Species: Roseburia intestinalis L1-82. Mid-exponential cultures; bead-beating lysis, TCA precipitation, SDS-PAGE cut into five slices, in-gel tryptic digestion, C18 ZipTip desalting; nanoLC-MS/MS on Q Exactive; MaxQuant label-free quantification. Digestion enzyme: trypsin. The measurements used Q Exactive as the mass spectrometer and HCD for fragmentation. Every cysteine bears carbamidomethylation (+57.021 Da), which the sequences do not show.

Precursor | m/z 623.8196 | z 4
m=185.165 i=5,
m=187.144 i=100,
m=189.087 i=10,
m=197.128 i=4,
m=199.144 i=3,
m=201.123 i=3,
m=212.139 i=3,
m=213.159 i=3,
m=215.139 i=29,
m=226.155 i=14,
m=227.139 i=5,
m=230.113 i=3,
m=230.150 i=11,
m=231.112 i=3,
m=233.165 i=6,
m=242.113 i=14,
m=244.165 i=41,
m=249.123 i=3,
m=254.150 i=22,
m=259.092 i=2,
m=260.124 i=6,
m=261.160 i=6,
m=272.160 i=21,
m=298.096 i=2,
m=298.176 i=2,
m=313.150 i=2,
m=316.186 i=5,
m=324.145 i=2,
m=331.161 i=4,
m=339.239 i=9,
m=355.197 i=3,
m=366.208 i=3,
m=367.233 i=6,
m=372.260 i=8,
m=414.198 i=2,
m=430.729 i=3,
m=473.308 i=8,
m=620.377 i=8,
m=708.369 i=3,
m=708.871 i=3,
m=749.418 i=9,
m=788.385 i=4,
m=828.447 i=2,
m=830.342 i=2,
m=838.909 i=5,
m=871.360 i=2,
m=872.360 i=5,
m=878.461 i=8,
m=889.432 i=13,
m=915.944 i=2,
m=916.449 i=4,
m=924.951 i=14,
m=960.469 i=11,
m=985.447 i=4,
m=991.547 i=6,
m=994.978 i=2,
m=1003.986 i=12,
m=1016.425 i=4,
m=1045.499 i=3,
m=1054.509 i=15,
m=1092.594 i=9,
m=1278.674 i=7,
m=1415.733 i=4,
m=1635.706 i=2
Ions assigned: 187.144 = int. IT-CO | 189.087 = int. TS | 197.128 = int. IT-H2O | 212.139 = int. TK-H2O | 215.139 = int. IT | 226.155 = y2-H2O | 227.139 = y2-NH3 | 230.113 = int. SAA | 230.150 = int. TK | 231.112 = int. FT-H2O | 242.113 = int. TSA-H2O | 244.165 = y2 | 249.123 = int. FT | 254.150 = b3-H2O | 259.092 = int. EE | 260.124 = int. TSA | 272.160 = b3 | 298.096 = int. CH | 298.176 = int. TIT-H2O | 316.186 = int. TIT | 324.145 = int. HW | 331.161 = int. TSAA | 366.208 = y6-H2O 2+ | 367.233 = b4-H2O | 372.260 = y3 | 430.729 = y7-H2O 2+ | 473.308 = y4 | 620.377 = y5 | 708.369 = y11 2+ | 708.871 = y11 2+ iso1 | 749.418 = y6 | 788.385 = y12 2+ | 838.909 = y13 2+ | 878.461 = y7 | 889.432 = y14 2+ | 915.944 = y15-H2O 2+ | 916.449 = y15-H2O 2+ iso1 | 924.951 = y15 2+ | 960.469 = y16 2+ | 991.547 = y8 | 994.978 = y17-H2O 2+ | 1003.986 = y17 2+ | 1045.499 = y18-H2O 2+ | 1054.509 = y18 2+ | 1092.594 = y9 | 1278.674 = y10 | 1415.733 = y11
Plausible peptides:
  GITITSAATTCHWTLEEFTKPK (confidence 0.99)
Modified residues: only the fixed ones; Error: +3.0 ppm; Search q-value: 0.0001; Residues the ladder does not order: G1-T3, P21-K22